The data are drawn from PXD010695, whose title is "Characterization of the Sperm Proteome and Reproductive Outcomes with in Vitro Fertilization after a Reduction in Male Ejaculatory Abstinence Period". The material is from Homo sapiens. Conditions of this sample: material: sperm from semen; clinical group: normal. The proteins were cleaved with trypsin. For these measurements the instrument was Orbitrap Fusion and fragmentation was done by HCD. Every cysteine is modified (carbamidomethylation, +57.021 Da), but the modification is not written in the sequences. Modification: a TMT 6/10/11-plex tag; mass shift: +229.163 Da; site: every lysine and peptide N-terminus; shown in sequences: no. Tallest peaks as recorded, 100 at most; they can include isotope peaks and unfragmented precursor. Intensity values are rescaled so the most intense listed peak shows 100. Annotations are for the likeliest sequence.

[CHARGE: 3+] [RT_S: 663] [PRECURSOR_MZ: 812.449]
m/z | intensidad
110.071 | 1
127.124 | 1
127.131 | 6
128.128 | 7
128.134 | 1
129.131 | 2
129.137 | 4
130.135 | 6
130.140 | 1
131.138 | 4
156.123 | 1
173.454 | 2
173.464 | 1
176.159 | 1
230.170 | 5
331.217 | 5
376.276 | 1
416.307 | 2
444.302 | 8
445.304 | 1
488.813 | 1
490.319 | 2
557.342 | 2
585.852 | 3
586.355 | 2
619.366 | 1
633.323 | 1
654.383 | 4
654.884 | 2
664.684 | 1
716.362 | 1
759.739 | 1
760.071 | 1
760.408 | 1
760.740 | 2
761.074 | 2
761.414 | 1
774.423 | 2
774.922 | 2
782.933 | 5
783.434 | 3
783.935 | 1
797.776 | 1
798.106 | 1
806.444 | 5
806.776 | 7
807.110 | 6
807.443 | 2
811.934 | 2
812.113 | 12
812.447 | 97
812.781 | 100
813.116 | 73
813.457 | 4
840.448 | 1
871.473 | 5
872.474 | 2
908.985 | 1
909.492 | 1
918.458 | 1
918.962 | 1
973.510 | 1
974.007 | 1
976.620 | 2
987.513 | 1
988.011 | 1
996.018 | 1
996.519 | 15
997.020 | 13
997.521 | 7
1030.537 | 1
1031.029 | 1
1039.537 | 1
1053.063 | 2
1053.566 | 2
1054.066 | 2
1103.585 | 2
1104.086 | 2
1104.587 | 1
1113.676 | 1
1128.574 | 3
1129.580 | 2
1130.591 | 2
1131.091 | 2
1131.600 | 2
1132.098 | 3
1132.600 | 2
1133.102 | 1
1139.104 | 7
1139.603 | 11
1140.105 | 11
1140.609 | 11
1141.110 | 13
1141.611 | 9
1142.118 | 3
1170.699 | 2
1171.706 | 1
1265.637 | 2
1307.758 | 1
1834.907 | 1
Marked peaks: y1 +K (376.276), y2 +N (490.319), y3 +E (619.366), y4 +K (976.620), y4²⁺ (488.813), y5 +H (1113.676), y5²⁺ (557.342), y6 +G (1170.699), y6²⁺ (585.852), y7 +H (1307.758), y7²⁺ (654.383), y9²⁺ +QE (782.933), y10²⁺ +D (840.448), y13²⁺ +PSQ (996.519), y13³⁺ (664.684), y14²⁺ +I (1053.063), b1 +T (331.217), b2 +I (444.302), b6 (871.473), b8 +QE (1128.574), b9 +H (1265.637), b9²⁺ (633.323), b12²⁺ +GHK (908.985), b13²⁺ +E (973.510), b14²⁺ +N (1030.537), y9-NH3²⁺ (774.423), y13-H2O²⁺ (987.513), a2 (416.307), precursor-H2O³⁺ (806.444), precursor³⁺ (812.447), imm H (110.071), whole tag (230.170), reporter ion (127.124), reporter ion (127.131), reporter ion (128.128), reporter ion (128.134), reporter ion (129.131), reporter ion (129.137), reporter ion (130.135), reporter ion (130.140), reporter ion (131.138), b2 13C (445.304), y6²⁺ 13C (586.355), y7²⁺ 13C (654.884), y9-NH3²⁺ 13C (774.922), y9²⁺ 13C (783.434), y9²⁺ 13C2 (783.935), precursor-H2O³⁺ 13C (806.776), precursor-H2O³⁺ 13C2 (807.110), precursor-H2O³⁺ 13C3 (807.443), precursor³⁺ 13C (812.781), precursor³⁺ 13C2 (813.116), precursor³⁺ 13C3 (813.457), b6 13C (872.474), b12²⁺ 13C (909.492), b13²⁺ 13C (974.007), y13-H2O²⁺ 13C (988.011), y13²⁺ 13C (997.020), y13²⁺ 13C2 (997.521), y14²⁺ 13C (1053.566), y14²⁺ 13C2 (1054.066), b8 13C (1129.580), b8 13C2 (1130.591), b8 13C3 (1131.600), y6 13C (1171.706)
Interpretation: TIPSQDQEHGHKENK
How sure: 99%
PTMs: only the fixed ones | Calculated monoisotopic mass: 2434.3173 Da | Explained intensity: 80% | Backbone bonds with an ion: 11 of 14 | Measured neutral mass: 2434.325 Da | Residues the ladder does not order: P3-Q5, Q7-E8